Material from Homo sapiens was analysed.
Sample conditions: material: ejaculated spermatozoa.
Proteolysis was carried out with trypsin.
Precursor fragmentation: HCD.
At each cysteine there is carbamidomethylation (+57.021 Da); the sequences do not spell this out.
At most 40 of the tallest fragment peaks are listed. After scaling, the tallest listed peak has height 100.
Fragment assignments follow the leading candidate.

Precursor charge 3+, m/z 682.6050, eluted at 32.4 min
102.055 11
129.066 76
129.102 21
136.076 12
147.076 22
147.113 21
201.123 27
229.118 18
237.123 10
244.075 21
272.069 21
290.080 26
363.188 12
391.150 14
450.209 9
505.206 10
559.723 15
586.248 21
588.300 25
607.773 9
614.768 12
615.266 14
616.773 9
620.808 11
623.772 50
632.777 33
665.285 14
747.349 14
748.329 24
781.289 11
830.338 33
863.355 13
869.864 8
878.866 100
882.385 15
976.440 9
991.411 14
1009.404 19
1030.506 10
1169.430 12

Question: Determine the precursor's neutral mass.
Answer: The m/z less the proton mass (1.00728), all multiplied by 3, is 2044.793 Da.

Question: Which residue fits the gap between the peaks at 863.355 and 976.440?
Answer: Subtraction gives 113.085, which matches the residue mass of leucine or isoleucine (L/I) (113.084).

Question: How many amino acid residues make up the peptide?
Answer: The peptide has 17 residues.

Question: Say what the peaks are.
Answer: a(1) 102.055 | y(1)-H2O 129.102 | y(1) 147.113 | y(4)-H2O²⁺ 237.123 | b(2)-H2O 272.069 | b(2) 290.080 | y(3) 363.188 | y(15)³⁺ 586.248 | y(5) 588.300 | y(6) 748.329 | y(14)²⁺ 830.338 | y(7) 863.355 | y(15)-H2O²⁺ 869.864 | y(15)²⁺ 878.866 | y(8) 976.440

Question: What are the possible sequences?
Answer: ECPPSCHSDIDCPQTDK
Estimated probability: 98%